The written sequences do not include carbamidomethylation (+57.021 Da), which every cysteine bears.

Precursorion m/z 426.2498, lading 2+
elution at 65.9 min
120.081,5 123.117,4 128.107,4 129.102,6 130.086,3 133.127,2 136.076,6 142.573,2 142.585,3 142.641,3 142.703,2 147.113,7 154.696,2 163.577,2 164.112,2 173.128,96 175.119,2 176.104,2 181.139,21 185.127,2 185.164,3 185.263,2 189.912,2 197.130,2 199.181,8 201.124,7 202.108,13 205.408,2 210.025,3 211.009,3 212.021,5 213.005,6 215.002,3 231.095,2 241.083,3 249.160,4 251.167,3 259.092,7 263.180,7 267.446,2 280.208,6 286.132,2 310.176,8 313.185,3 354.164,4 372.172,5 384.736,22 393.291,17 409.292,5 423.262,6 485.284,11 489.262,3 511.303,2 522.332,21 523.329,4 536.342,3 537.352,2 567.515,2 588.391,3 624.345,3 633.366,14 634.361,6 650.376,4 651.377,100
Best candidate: SIEEIVR[Label:13C(6)]
P(correct): 99%
Alternative assignments: nothing close
Formula: C30[13C]6H64N10O13
Calculated mass: 850.4856 Da
Backbone bonds with an ion: 5 of 6
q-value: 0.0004
Organism: Homo sapiens
Measured neutral mass: 850.485 Da
Peak identities:
120.081,5(n/a) 123.117,4(n/a) 128.107,4(n/a) 129.102,6(n/a) 130.086,3(n/a) 133.127,2(n/a) 136.076,6(n/a) 142.573,2(n/a) 142.585,3(n/a) 142.641,3(n/a) 142.703,2(n/a) 147.113,7(n/a) 154.696,2(n/a) 163.577,2(n/a) 164.112,2(y1-NH3) 173.128,96(a2) 175.119,2(n/a) 176.104,2(n/a) 181.139,21(y1) 185.127,2(n/a) 185.164,3(n/a) 185.263,2(n/a) 189.912,2(n/a) 197.130,2(n/a) 199.181,8(n/a) 201.124,7(b2) 202.108,13(n/a) 205.408,2(n/a) 210.025,3(n/a) 211.009,3(n/a) 212.021,5(n/a) 213.005,6(n/a) 215.002,3(n/a) 231.095,2(n/a) 241.083,3(int EE-H2O) 249.160,4(n/a) 251.167,3(n/a) 259.092,7(int EE) 263.180,7(y2-NH3) 267.446,2(n/a) 280.208,6(y2) 286.132,2(n/a) 310.176,8(n/a) 313.185,3(n/a) 354.164,4(n/a) 372.172,5(n/a) 384.736,22(n/a) 393.291,17(y3) 409.292,5(n/a) 423.262,6(n/a) 485.284,11(n/a) 489.262,3(n/a) 511.303,2(n/a) 522.332,21(y4) 523.329,4(n/a) 536.342,3(n/a) 537.352,2(n/a) 567.515,2(n/a) 588.391,3(n/a) 624.345,3(n/a) 633.366,14(y5-H2O) 634.361,6(n/a) 650.376,4(n/a) 651.377,100(y5)

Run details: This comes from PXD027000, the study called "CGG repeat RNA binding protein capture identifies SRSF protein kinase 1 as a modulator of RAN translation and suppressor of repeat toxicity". The sample was prepared from Homo sapiens. The study captures proteins bound to CGG repeat RNA inside cells to find regulators of repeat-associated non-AUG (RAN) translation in FXTAS. HEK293T cells were SILAC-labelled, with light cells expressing a PP7-tagged AUG-nLuc control RNA, medium cells a CGG100 repeat RNA and heavy cells a GGGGCC70 repeat RNA. Tagged RNAs were pulled down via FLAG-tagged PP7 coat protein under basal conditions or after thapsigargin-induced stress, in two independent experiments. Recorded for this sample: strain: HEK293T; material: cells; extract: FLAG pull-down of PP7-tagged RNA. Protein digestion was performed with trypsin. Acquired on Orbitrap Fusion with HCD.